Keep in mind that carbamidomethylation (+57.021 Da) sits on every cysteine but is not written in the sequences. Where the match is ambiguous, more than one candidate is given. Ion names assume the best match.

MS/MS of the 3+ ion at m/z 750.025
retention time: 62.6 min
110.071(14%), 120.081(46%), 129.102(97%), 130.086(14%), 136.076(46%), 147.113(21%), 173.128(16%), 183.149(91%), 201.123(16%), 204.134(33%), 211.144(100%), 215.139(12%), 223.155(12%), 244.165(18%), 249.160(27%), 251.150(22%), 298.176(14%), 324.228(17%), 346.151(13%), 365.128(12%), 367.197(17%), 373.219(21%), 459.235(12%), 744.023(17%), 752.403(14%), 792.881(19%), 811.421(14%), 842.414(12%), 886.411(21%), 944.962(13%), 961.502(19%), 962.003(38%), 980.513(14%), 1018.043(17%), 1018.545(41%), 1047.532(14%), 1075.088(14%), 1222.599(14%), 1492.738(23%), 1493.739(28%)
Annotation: imm(F) (120.081) | y1-H2O (129.102) | y1-NH3 (130.086) | y1 (147.113) | a2 (173.128) | b2 (201.123) | p-H2O^3 (744.023) | y13^2 (792.881) | y14^2 (842.414) | y9 (1047.532)
Match: LSCGFVFNFETGELKNEEK
ID confidence: fairly high, 90%
Competing matches: n/a
Calculated mass: 2247.0518 Da
Intensity explained: 27%
Bond coverage: 5 of 18
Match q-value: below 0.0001
Protein match: Two-component regulator (SMUL_0349, A0AA86AJ54)
Position in protein: 130-148
Organism: Sulfurospirillum multivorans

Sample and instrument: Species listed for the study: Sulfurospirillum multivorans and Sulfurospirillum cavolei NBRC 109482. Recorded for this sample: material: cells; extract: crude extract, short SDS gel cleanup. Digested with trypsin. Setup: Orbitrap Fusion, HCD.